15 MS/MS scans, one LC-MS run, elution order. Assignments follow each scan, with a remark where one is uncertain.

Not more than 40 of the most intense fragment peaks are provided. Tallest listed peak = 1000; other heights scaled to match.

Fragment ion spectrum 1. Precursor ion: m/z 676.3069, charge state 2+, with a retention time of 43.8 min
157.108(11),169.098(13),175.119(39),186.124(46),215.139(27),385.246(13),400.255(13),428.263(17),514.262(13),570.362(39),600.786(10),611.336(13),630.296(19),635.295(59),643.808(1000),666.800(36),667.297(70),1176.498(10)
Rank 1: RVEESM[Oxidation]GQGGER selected as M+1, toss-up
Fragment ions:
mz,ion
157.108,y1-18
175.119,y1
514.262,b4
643.808,p-64^2
666.800,p-18^2
667.297,p-17^2
1176.498,b11

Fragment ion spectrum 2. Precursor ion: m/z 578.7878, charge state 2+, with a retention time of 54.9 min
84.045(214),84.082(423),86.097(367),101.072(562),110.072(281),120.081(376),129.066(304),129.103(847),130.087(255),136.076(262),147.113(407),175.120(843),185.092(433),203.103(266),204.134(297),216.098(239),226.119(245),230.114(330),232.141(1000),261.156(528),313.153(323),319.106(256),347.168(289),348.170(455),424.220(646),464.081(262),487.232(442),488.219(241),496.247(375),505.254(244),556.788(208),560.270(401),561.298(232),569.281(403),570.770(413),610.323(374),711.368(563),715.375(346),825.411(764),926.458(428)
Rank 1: GATTNTSVYGGK selected as M+1, near certain
Backbone bonds with an ion: 9 of 11; Residues whose order the peaks leave open: G1-A2, S7-V8
Fragment ions:
mz,ion
84.082,immonium K-17
101.072,a2
129.066,b2
129.103,y1-18
130.087,y1-17
136.076,immonium Y
147.113,y1
185.092,int. TT-18
203.103,int. TT
204.134,y2
216.098,int. TN
230.114,b3
261.156,y3
313.153,b4-18
424.220,y4
505.254,y10-18^2
569.281,p-18^2
610.323,y6
711.368,y7
825.411,y8
926.458,y9

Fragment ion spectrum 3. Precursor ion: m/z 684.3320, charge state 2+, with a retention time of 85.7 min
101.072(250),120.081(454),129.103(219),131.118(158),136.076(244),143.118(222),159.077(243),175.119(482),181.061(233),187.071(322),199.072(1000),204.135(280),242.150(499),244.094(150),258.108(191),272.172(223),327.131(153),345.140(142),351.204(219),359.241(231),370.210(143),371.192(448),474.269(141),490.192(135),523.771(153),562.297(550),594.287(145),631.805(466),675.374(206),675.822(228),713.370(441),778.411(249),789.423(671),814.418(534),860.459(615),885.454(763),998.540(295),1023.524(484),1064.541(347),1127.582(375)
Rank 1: GEGTYANLSQTAR, near certain
Backbone bonds with an ion: 8 of 12; Peptide ends: one end was not made by the enzyme; Residues whose order the peaks leave open: G1-E2, S9-A12
Fragment ions:
mz,ion
101.072,immonium Q
136.076,immonium Y
159.077,a2
175.119,y1
187.071,b2
244.094,b3
327.131,b4-18
345.140,b4
490.192,b5-18
562.297,y5
675.374,y6
675.822,p-17^2
789.423,y7
860.459,y8
1023.524,y9

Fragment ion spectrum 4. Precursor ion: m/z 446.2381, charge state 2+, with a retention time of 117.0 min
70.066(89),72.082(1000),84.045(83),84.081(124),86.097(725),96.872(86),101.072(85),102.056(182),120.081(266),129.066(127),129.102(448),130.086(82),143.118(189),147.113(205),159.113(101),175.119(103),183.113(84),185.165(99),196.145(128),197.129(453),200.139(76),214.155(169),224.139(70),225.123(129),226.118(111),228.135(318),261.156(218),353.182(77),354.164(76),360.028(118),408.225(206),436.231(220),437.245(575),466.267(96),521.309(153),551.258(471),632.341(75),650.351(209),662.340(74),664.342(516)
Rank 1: AGVLDFNR, near certain
Backbone bonds with an ion: 5 of 7; Peptide ends: one end was not made by the enzyme; Residues whose order the peaks leave open: A1-G2, F6-N7
Fragment ions:
mz,ion
72.082,immonium V
86.097,immonium L/I
101.072,a2
120.081,immonium F
129.066,b2
175.119,y1
200.139,a3
228.135,b3
436.231,y3
551.258,y4
664.342,y5

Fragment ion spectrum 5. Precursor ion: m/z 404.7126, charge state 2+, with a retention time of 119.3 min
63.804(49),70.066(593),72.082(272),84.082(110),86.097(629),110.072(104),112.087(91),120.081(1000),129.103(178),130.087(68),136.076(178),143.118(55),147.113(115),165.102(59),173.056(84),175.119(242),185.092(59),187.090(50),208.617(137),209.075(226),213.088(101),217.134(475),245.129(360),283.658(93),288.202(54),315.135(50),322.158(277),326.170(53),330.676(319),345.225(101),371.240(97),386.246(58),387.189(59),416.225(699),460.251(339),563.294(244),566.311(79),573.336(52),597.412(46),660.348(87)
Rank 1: FPFPGSR selected as M+1, very likely
Backbone bonds with an ion: 4 of 6; Residues whose order the peaks leave open: P4-S6
Fragment ions:
mz,ion
70.066,immonium P
112.087,immonium R-17
120.081,immonium F
175.119,y1
208.617,y4^2
217.134,a2
245.129,b2
330.676,y6^2
416.225,y4
563.294,y5
660.348,y6

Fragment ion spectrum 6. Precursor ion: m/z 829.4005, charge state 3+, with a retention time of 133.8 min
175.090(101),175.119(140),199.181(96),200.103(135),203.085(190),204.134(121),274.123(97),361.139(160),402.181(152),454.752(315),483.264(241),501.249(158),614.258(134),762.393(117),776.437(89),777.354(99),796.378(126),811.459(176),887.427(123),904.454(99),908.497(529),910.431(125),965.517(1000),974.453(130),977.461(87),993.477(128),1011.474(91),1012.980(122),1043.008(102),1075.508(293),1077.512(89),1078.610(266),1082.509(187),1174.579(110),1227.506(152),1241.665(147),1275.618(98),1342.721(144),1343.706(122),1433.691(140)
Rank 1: MAAQVDDGPC[Carbamidomethyl]VTYIGPGGSGHLVK[Carbamidomethyl], long shot; alternatively MAAQVDDGPC[Carbamidomethyl]VTYIGPGGSGH[Carbamidomethyl]LVK, long shot
Too few site-determining ions to place the modification firmly.
Fragment ions, taking the likeliest candidate:
mz,ion
175.090,a2
200.103,int. AQ
203.085,b2
204.134,y1
274.123,b3
402.181,b4
454.752,y9^2
483.264,y10^2
501.249,b5
908.497,y9
965.517,y10
993.477,y19^2
1043.008,y20^2
1078.610,y11
1227.506,b12-18
1241.665,y12
1342.721,y13

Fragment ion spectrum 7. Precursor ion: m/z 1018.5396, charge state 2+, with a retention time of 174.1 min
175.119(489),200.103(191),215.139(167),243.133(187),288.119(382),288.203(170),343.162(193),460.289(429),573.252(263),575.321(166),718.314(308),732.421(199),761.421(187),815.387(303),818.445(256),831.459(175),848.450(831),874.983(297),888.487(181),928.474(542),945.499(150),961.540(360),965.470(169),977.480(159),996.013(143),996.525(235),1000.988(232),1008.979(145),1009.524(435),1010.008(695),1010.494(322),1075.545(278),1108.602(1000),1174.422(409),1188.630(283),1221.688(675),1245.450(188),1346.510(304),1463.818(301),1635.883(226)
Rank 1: TGEIGDGK[Carbamidomethyl]IFISSVDSVVR, likely
Fragment ions:
mz,ion
175.119,y1
215.139,int. EI-28
243.133,int. EI
288.119,b3
343.162,int. IGDG
460.289,y4
573.252,b6
575.321,y5
732.421,y13^2
761.421,y7
815.387,b8
818.445,y15^2
848.450,y8
874.983,y16^2
928.474,b9
961.540,y9
1009.524,p-18^2
1075.545,b10
1108.602,y10
1188.630,b11
1221.688,y11
1463.818,y13
1635.883,y15

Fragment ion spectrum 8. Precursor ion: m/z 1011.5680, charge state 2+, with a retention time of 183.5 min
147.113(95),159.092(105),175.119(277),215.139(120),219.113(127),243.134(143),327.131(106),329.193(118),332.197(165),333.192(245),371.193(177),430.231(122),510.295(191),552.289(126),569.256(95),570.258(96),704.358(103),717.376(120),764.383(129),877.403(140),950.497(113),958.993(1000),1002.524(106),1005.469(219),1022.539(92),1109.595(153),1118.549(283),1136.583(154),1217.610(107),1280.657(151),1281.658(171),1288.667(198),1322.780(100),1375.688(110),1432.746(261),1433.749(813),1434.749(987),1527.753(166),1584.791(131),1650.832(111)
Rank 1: LILDTAIGNPSHC[Carbamidomethyl]LNLLR selected as M+2, toss-up
Fragment ions:
mz,ion
175.119,y1
1109.595,y9
1280.657,y11
1281.658,y11 M+1
1375.688,b13-17

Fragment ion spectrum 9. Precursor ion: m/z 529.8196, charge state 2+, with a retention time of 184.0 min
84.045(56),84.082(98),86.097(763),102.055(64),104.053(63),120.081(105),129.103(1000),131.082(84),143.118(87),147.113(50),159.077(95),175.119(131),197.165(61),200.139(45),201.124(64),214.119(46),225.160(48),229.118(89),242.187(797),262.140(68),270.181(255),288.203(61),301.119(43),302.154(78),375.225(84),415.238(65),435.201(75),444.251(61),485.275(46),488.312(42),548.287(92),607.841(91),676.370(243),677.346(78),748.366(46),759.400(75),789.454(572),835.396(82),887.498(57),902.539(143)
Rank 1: [Carbamidomethyl]-VLIGMLLDK, very likely
Backbone bonds with an ion: 7 of 8; Residues whose order the peaks leave open: G4-M5
Fragment ions:
mz,ion
84.082,immonium K-17
86.097,immonium L/I
104.053,immonium M
129.103,a1
147.113,y1
201.124,int. LD-28
229.118,int. LD
242.187,a2
262.140,y2
270.181,b2
302.154,int. IGM
375.225,y3
415.238,int. LIGM
488.312,y4
676.370,y6
789.454,y7
902.539,y8

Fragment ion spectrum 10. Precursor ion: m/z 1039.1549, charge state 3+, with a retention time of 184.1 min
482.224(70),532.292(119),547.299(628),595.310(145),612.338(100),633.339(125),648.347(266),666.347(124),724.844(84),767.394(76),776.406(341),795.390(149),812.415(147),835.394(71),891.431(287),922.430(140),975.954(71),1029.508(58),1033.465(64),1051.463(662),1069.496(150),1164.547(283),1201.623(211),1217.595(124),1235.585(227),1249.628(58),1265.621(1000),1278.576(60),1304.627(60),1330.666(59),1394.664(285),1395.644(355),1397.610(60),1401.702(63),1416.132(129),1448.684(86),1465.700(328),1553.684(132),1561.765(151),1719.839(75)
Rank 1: LGLPSEDRYWSSGISAC[Carbamidomethyl]AIC[Carbamidomethyl]DGATPQFR selected as M+1, very likely
Backbone bonds with an ion: 13 of 27; Residues whose order the peaks leave open: L1-L3, P4-W10, S12-G13, S15-A16, G22-A23, P25-R28
Fragment ions:
mz,ion
547.299,y4
648.347,y5
724.844,b13^2
776.406,y7
891.431,y8
975.954,b18^2
1051.463,y9
1164.547,y10
1217.595,b10
1235.585,y11
1304.627,b11
1416.132,y25^2
1448.684,b13
1553.684,y14
1561.765,b14
1719.839,b16

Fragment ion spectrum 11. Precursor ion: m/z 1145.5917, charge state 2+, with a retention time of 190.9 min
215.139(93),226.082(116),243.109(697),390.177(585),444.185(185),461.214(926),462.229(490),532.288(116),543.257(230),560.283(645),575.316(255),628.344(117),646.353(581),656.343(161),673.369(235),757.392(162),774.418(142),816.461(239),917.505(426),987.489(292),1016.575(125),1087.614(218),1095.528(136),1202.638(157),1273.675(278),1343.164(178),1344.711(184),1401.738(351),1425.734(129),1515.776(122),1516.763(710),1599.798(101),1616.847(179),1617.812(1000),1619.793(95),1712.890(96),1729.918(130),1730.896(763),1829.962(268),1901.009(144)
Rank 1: [Carbamyl]-AQFAVLTNGAANAVTGVSLGGSNK, long shot
Fragment ions:
mz,ion
215.139,int. LT
226.082,b2-17
243.109,b2
390.177,b3
444.185,b4-17
461.214,b4
462.229,y5
532.288,a5
543.257,b5-17
560.283,b5
575.316,y6
656.343,b6-17
673.369,b6
757.392,b7-17
774.418,b7
1516.763,y17
1599.798,y18-18
1617.812,y18
1712.890,y19-18
1730.896,y19
1829.962,y20
1901.009,y21

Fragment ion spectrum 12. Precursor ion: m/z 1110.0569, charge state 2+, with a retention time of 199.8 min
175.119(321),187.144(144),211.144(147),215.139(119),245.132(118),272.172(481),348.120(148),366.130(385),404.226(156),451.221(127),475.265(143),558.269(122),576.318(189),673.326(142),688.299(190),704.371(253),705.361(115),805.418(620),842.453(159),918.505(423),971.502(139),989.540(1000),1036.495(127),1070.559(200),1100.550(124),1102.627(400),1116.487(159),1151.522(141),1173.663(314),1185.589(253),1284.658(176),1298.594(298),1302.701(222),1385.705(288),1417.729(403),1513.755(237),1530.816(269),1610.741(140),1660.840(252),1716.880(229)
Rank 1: LMEQGELDEAIALTQTATQR selected as M+1, near certain
Backbone bonds with an ion: 14 of 19; Residues whose order the peaks leave open: L1-M2, E3-Q4, G5-E6, Q15-T16, T18-Q19
Fragment ions:
mz,ion
175.119,y1
187.144,int. LT-28
215.139,int. LT
245.132,b2
404.226,y3
475.265,y4
688.299,b6
704.371,y6
805.418,y7
918.505,y8
989.540,y9
1100.550,p-18^2
1102.627,y10
1116.487,b10
1173.663,y11
1302.701,y12
1417.729,y13
1530.816,y14
1716.880,y16

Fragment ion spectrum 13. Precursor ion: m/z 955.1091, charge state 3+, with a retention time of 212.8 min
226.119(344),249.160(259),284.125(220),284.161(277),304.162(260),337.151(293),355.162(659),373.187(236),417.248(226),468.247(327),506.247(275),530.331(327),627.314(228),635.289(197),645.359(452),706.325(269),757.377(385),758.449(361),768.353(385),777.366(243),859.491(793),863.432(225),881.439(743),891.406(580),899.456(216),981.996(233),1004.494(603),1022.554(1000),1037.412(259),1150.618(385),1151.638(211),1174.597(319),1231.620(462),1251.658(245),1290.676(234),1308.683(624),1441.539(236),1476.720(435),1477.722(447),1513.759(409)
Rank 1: LYSNAGDSNDMASDLGTQYTLDLLER selected as M+1, very likely
Backbone bonds with an ion: 12 of 25; Residues whose order the peaks leave open: L1-D10, M11-D14, E25-R26
Fragment ions:
mz,ion
249.160,a2
304.162,y2
417.248,y3
530.331,y4
645.359,y5
758.449,y6
859.491,y7
1022.554,y8
1037.412,b10
1150.618,y9
1251.658,y10
1290.676,y11-18
1308.683,y11
1441.539,b14

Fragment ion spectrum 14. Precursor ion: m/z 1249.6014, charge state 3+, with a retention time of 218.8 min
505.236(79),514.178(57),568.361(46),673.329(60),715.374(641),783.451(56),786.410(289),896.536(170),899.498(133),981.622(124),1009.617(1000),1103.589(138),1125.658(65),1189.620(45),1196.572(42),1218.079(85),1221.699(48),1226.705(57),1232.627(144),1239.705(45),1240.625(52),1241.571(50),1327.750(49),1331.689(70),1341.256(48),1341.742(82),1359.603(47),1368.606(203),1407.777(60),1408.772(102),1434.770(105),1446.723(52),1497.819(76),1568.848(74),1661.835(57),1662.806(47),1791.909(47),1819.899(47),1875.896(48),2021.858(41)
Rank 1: RLQAVNTLIPDGEN[Deamidated]GWC[Carbamidomethyl]GTNTDVEGFLAPLGGSER selected as M+2, likely; alternatively RLQAVNTLIPDGENGWC[Carbamidomethyl]GTN[Deamidated]TDVEGFLAPLGGSER selected as M+2, long shot
Fragment ions, taking the likeliest candidate:
mz,ion
505.236,y5
514.178,int. PDGEN[Deamidated]
568.361,b5
715.374,y7
783.451,b7
786.410,y8
896.536,b8
899.498,y9
981.622,a9
1009.617,b9
1103.589,y11
1221.699,b11
1232.627,y12
1331.689,y13
1359.603,y26-18^2
1368.606,y26^2
1407.777,b13
1408.772,b13 M+1
1446.723,y14
1661.835,y16
1819.899,y18

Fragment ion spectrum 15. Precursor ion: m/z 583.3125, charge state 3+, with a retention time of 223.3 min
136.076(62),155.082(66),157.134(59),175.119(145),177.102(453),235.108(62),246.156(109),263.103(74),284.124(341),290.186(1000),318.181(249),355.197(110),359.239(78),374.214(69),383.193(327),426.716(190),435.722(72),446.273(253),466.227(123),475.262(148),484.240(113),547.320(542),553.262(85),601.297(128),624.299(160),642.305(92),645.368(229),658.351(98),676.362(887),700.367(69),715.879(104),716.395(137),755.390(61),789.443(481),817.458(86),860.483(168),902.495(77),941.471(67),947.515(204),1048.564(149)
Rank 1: [Carbamidomethyl]-FLPGEVTSAIETSLAR, likely
Fragment ions:
mz,ion
155.082,int. PG
175.119,y1
177.102,a1
246.156,y2
284.124,int. PGE
290.186,a2
318.181,b2
359.239,y3
383.193,int. PGEV
446.273,y4
484.240,int. PGEVT
547.320,y5
601.297,b5
658.351,y6-18
676.362,y6
700.367,b6
715.879,y14^2
789.443,y7
860.483,y8
941.471,b9-18
947.515,y9
1048.564,y10

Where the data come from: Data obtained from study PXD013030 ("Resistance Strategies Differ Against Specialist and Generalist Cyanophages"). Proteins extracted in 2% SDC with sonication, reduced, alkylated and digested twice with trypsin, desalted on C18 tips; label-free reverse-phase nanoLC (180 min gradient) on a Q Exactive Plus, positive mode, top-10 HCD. Conditions of this sample: organism: Synechococcus; treatment: cyanophage infection. Digestion protease: trypsin. Spectra were acquired by HCD fragmentation.